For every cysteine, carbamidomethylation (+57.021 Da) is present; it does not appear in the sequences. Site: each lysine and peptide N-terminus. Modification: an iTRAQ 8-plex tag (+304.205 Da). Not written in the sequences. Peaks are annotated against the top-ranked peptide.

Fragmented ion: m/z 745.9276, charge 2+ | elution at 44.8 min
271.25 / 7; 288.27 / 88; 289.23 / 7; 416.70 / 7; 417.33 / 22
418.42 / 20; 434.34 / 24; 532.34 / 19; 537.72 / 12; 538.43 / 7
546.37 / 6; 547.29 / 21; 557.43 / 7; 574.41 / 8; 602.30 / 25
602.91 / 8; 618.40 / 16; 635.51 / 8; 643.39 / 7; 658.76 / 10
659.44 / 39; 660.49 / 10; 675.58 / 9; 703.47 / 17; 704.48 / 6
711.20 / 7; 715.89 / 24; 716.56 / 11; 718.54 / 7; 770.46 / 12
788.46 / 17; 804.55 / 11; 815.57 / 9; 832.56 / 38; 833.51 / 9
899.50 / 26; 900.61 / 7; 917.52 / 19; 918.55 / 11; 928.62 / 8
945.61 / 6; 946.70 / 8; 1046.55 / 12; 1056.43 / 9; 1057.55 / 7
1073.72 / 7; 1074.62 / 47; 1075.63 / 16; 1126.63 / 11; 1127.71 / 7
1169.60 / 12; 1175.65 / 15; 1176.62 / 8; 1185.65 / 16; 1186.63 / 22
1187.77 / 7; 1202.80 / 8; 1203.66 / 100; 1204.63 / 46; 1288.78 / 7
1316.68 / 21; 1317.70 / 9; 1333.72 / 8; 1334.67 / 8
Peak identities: y2-17 = 271.25; y2 = 288.27; y3 = 417.33; b2-17 = 557.43; b2 = 574.41; y5 = 659.44; y5 iso1 = 660.49; a3 = 675.58; b3 = 703.47; b3 iso1 = 704.48; y6-18 = 770.46; y6 = 788.46; a4 = 804.55; b4-17 = 815.57; b4 = 832.56; b4 iso1 = 833.51; y7-18 = 899.50; y7-18 iso1 = 900.61; y7 = 917.52; y7 iso1 = 918.55; b5-17 = 928.62; b5 = 945.61; y8 = 1073.72; b6 = 1074.62; b6 iso1 = 1075.63; b7-18 = 1185.65; b7-17 = 1186.63; b7-17 iso1 = 1187.77; b7 = 1203.66; b7 iso1 = 1204.63; a8 = 1288.78; b8 = 1316.68; b8 iso1 = 1317.70
Interpretation: LREEIEELR, 99%
Theoretical neutral mass: 1489.8407 Da | Error: -0.0 ppm | Share of listed intensity explained: 66% | Protein: General vesicular transport factor p115 (Uso1, P41542) | Location: 735-743 | Order not shown by the fragments: none

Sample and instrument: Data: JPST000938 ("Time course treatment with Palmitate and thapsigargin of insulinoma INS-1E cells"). Sample origin: Rattus rattus. The sample: material: INS-1E insulinoma cells; strain: INS-1E. Proteolysis was carried out with trypsin. The fragmentation method was CID, and the measurements were made on LTQ Orbitrap Velos. Fragment m/z values are accurate only to about 0.5.